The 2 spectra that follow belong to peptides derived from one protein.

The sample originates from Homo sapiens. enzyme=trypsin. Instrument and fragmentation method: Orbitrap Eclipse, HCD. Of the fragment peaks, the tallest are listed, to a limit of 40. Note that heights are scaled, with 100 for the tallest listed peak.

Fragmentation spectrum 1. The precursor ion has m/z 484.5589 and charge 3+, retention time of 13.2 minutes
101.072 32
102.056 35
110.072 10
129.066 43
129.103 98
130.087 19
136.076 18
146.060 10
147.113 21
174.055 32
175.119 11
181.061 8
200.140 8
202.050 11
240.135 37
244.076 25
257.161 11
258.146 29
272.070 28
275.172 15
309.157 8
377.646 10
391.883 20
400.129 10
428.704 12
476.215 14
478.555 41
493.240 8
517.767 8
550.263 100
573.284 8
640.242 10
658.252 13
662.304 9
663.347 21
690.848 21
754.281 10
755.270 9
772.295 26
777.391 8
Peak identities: 147.113: y1 +K; 275.172: y2 +Q; 493.240: y3 +W(diox); 550.263: y4 +G; 663.347: y5 +L; 777.391: y6 +N; 517.767: y8^2+ +KE; 662.304: y10^2+ +C(cam)E; 129.103: y1-18; 130.087: y1-17; 257.161: y2-18; 258.146: y2-17; 476.215: y3-17; 573.284: y9-18^2+; 272.070: b2-17; 400.129: b3-18; 658.252: b5-17; 772.295: b6-17; 101.072: a1; 478.555: precursor-18^3+; 102.056: Imm-E
Candidates:
  QC(cam)EKENLGW(diox)QK: 0.90

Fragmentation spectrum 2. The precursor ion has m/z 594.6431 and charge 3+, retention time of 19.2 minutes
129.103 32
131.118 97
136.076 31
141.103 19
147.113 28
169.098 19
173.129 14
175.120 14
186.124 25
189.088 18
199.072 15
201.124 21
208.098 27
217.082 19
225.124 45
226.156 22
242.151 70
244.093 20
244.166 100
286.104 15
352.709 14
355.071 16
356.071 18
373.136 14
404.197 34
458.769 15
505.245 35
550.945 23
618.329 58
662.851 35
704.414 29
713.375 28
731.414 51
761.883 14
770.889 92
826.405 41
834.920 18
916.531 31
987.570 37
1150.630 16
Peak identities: 147.113: y1 +K; 244.166: y2 +P; 404.197: y3 +C(cam); 505.245: y4 +T; 618.329: y5 +L; 731.414: y6 +I; 916.531: y7 +K(cam); 458.769: y7^2+; 987.570: y8 +A; 1150.630: y9 +Y; 662.851: y11^2+ +SS; 713.375: y12^2+ +T; 770.889: y13^2+ +D; 834.920: y14^2+ +Q; 242.151: b2 +LQ; 129.103: y1-18; 226.156: y2-18; 761.883: y13-18^2+; 826.405: y14-17^2+; 225.124: b2-17; 189.088: int TS; 199.072: int DT-18; 217.082: int DT; 244.093: int QD; 136.076: Imm-Y
Candidates:
  LQDTSSYAK(cam)ILTC(cam)PK: 0.90

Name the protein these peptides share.
Desmoplakin (DSP, P15924).